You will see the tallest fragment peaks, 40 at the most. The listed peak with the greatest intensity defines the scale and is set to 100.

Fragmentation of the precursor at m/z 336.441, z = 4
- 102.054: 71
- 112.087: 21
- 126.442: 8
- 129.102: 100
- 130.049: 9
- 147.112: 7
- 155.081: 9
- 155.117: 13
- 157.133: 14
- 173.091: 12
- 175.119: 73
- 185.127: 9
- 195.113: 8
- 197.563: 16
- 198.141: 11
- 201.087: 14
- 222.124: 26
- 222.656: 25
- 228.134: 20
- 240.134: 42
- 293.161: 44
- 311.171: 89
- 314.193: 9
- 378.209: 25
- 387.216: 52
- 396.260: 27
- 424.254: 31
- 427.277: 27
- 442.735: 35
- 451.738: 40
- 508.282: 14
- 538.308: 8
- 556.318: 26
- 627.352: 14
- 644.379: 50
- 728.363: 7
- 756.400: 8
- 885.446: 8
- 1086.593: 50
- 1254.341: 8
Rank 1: QKALEEAELRR (0.99)
Elemental formula: C56H99N19O19 | Bond coverage: 7 of 10 | From protein: DEAD/DEAH box helicase (SMACR_01134, A0A8S8ZM46) | Residues: 549-559 | Measured neutral mass: 1341.735 Da | Order not shown by the fragments: Q1-K2, A7-E8, L9-R10
Peak assignments:
- 102.054: 71 imm(E)
- 112.087: 21 imm(R-NH3)
- 126.442: 8 unassigned
- 129.102: 100 unassigned
- 130.049: 9 unassigned
- 147.112: 7 unassigned
- 155.081: 9 unassigned
- 155.117: 13 unassigned
- 157.133: 14 int. AL-CO
- 173.091: 12 int. EA-CO
- 175.119: 73 y1
- 185.127: 9 int. AL
- 195.113: 8 unassigned
- 197.563: 16 unassigned
- 198.141: 11 unassigned
- 201.087: 14 int. EA
- 222.124: 26 unassigned
- 222.656: 25 y3++
- 228.134: 20 unassigned
- 240.134: 42 b2-NH3
- 293.161: 44 unassigned
- 311.171: 89 b3-NH3
- 314.193: 9 y2-NH3
- 378.209: 25 y6-H2O++
- 387.216: 52 y6++
- 396.260: 27 unassigned
- 424.254: 31 b4-NH3
- 427.277: 27 y3-NH3
- 442.735: 35 y7-H2O++
- 451.738: 40 y7++
- 508.282: 14 y8++
- 538.308: 8 unassigned
- 556.318: 26 y4-NH3
- 627.352: 14 y5-NH3
- 644.379: 50 y5
- 728.363: 7 unassigned
- 756.400: 8 y6-NH3
- 885.446: 8 y7-NH3
- 1086.593: 50 y9
- 1254.341: 8 unassigned

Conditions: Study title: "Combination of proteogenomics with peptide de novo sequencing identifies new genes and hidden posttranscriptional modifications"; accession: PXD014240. The biological material was derived from Sordaria macrospora. Sample conditions: strain: R19027 (wild type); genotype: wild type; genome: PRJNA391581; material: mycelium; time: 7 days; medium: BMM liquid medium; method: trypsin digestion, pH 8. Protease: trypsin.